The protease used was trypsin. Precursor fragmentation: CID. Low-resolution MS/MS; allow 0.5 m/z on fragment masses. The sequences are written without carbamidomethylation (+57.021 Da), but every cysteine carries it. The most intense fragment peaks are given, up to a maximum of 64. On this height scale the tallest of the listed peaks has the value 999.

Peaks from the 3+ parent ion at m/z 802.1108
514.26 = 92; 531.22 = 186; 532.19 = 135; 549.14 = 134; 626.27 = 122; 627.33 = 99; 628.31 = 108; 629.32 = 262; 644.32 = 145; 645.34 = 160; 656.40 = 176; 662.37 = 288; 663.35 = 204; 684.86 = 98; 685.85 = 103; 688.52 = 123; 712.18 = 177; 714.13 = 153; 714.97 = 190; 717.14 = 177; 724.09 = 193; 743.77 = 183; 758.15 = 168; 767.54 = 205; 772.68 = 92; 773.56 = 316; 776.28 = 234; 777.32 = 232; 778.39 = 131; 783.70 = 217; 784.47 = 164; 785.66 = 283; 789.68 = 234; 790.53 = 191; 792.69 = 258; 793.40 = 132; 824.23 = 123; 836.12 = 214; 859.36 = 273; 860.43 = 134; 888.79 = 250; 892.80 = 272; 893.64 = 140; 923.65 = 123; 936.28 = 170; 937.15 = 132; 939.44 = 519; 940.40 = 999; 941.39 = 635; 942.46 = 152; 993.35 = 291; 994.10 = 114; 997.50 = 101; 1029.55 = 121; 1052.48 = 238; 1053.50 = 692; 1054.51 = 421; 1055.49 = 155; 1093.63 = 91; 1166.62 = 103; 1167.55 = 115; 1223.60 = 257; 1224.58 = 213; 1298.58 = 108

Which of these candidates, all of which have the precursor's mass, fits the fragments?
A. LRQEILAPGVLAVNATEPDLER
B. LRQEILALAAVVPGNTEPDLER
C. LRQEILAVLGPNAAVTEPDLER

C
Matched fragment ions of the b and y series: 12 for A, 12 for B and 18 for C.

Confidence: very strong
Peaks accounted for: 940.40 [y8-H2O+], 941.39 [y8-H2O+ 13C], 939.44 [y18++], 773.56 [b15++], 859.36 [y7+], 629.32 [y5+], 888.79 [b17++], 724.09 [b14++], 656.40 [y12++], 860.43 [y7+ 13C], 824.23 [b16++], 688.52 [b13++], 923.65 [b8+], 1029.55 [y9+], 684.86 [y13++], 514.26 [y4-H2O+], 1093.63 [b10+]